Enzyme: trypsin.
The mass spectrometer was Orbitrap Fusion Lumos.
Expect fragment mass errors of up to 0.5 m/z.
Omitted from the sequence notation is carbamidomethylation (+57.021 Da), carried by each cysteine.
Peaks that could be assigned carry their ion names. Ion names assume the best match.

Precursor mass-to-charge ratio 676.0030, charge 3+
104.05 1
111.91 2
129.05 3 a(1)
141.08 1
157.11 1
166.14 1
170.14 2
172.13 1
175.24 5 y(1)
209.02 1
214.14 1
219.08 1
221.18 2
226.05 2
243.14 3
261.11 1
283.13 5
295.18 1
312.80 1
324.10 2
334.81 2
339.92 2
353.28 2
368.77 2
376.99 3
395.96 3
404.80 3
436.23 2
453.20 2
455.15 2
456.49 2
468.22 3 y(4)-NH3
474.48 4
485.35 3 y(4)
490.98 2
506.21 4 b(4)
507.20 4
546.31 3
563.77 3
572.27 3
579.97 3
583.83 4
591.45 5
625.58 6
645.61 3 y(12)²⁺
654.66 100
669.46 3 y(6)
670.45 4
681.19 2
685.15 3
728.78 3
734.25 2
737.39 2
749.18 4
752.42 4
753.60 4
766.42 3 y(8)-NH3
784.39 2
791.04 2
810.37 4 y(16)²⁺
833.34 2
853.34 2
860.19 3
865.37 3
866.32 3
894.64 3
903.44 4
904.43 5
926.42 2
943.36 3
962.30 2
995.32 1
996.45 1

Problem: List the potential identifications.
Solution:
1) RSYVSSGEM[+15.9949]MVGGLAPGRR, probability 85%
2) RSYVSSGEMM[+15.9949]VGGLAPGRR, probability 10%

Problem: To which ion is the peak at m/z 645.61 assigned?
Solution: The signal at m/z 645.61 is annotated y(12)²⁺: the last 12 residues (EMMVGGLAPGRR), charge 2+.